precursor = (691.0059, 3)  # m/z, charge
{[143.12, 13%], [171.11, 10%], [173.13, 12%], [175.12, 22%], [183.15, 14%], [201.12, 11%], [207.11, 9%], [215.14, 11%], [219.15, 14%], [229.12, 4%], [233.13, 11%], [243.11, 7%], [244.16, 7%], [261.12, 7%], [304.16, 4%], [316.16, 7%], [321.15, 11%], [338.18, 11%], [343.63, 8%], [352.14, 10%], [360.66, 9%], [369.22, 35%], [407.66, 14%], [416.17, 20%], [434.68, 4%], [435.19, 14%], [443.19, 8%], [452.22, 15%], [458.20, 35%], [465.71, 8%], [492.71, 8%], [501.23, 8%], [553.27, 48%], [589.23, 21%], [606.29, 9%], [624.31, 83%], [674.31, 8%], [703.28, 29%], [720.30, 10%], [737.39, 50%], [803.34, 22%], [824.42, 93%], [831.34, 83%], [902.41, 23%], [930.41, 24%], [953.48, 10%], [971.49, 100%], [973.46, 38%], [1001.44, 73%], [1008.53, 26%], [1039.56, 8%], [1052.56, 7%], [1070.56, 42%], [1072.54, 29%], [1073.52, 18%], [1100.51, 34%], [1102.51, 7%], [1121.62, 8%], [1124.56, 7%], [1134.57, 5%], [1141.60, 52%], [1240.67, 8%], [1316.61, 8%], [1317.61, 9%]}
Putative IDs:
  GREDMNQVAVFSLATNYR (confident, 99%)
PTMs: none
Precursor error: +0.3 ppm
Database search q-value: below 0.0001
Neutral mass: 2069.996 Da
Residues the ladder does not order: G1-D4
Matched peaks:
{[143.12, 13%] [int(VA-28)], [171.11, 10%] [int(VA)], [173.13, 12%] [int(SL-28)], [175.12, 22%] [y1], [183.15, 14%] [n/a], [201.12, 11%] [int(SL)], [207.11, 9%] [n/a], [215.14, 11%] [n/a], [219.15, 14%] [n/a], [229.12, 4%] [n/a], [233.13, 11%] [n/a], [243.11, 7%] [int(NQ)], [244.16, 7%] [n/a], [261.12, 7%] [n/a], [304.16, 4%] [n/a], [316.16, 7%] [n/a], [321.15, 11%] [y2-17], [338.18, 11%] [y2], [343.63, 8%] [b6-17^2], [352.14, 10%] [b6^2], [360.66, 9%] [n/a], [369.22, 35%] [n/a], [407.66, 14%] [b7-17^2], [416.17, 20%] [b7^2], [434.68, 4%] [n/a], [435.19, 14%] [n/a], [443.19, 8%] [n/a], [452.22, 15%] [y3], [458.20, 35%] [b4], [465.71, 8%] [b8^2], [492.71, 8%] [b9-17^2], [501.23, 8%] [b9^2], [553.27, 48%] [y4], [589.23, 21%] [b5], [606.29, 9%] [n/a], [624.31, 83%] [y5], [674.31, 8%] [n/a], [703.28, 29%] [b6], [720.30, 10%] [n/a], [737.39, 50%] [y6], [803.34, 22%] [a7], [824.42, 93%] [y7], [831.34, 83%] [b7], [902.41, 23%] [a8], [930.41, 24%] [b8], [953.48, 10%] [y8-18], [971.49, 100%] [y8], [973.46, 38%] [n/a], [1001.44, 73%] [b9], [1008.53, 26%] [n/a], [1039.56, 8%] [n/a], [1052.56, 7%] [y9-18], [1070.56, 42%] [y9], [1072.54, 29%] [n/a], [1073.52, 18%] [n/a], [1100.51, 34%] [b10], [1102.51, 7%] [n/a], [1121.62, 8%] [n/a], [1124.56, 7%] [y10-17], [1134.57, 5%] [n/a], [1141.60, 52%] [y10], [1240.67, 8%] [y11], [1316.61, 8%] [b12-18], [1317.61, 9%] [b12-18 isotope]}

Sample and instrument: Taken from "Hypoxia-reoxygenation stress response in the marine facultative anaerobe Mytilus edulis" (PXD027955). Sample species: Mytilus edulis. Sample details: material: digestive gland mitochondria; extract: phosphoprotein enrichment; treatment: normoxic control. Digestion protease: trypsin. Instrument used: Q Exactive.